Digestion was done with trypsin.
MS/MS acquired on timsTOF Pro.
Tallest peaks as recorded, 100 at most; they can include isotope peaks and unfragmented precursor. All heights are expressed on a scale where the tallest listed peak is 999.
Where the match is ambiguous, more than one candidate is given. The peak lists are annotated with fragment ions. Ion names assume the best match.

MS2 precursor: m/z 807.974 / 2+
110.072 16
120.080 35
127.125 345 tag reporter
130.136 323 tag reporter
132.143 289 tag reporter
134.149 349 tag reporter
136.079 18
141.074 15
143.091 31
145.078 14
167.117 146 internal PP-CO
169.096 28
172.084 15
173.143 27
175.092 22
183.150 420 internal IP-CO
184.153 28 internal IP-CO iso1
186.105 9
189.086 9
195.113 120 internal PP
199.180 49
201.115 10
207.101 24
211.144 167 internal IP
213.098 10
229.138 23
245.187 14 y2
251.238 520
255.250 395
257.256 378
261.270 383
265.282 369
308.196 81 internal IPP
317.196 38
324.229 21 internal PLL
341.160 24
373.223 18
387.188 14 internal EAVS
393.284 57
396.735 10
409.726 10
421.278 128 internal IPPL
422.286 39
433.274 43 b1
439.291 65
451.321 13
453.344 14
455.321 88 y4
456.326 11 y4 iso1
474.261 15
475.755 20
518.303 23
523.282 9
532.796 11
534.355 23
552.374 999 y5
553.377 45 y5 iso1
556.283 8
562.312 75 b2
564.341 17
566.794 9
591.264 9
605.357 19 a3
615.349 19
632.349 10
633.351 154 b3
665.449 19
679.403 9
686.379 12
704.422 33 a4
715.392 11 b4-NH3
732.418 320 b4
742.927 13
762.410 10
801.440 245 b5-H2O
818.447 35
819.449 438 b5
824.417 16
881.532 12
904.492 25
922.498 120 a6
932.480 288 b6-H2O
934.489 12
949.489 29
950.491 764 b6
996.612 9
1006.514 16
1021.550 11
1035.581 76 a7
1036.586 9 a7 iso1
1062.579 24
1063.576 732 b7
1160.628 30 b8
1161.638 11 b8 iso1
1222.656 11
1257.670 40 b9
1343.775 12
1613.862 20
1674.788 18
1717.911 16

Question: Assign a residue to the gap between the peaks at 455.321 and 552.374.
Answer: A residue mass of 97.053, that of proline (P), matches the observed gap of 97.053.

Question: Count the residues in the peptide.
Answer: The peptide is 12 residues long.

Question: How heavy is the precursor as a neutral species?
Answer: Take the m/z, subtract 1.00728, multiply what remains by 2, and you get 1613.933 Da.

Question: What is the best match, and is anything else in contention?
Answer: [TMTpro]-QEAVSMIPPLLL
Posterior probability: 0.99

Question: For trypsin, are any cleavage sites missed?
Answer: None were missed.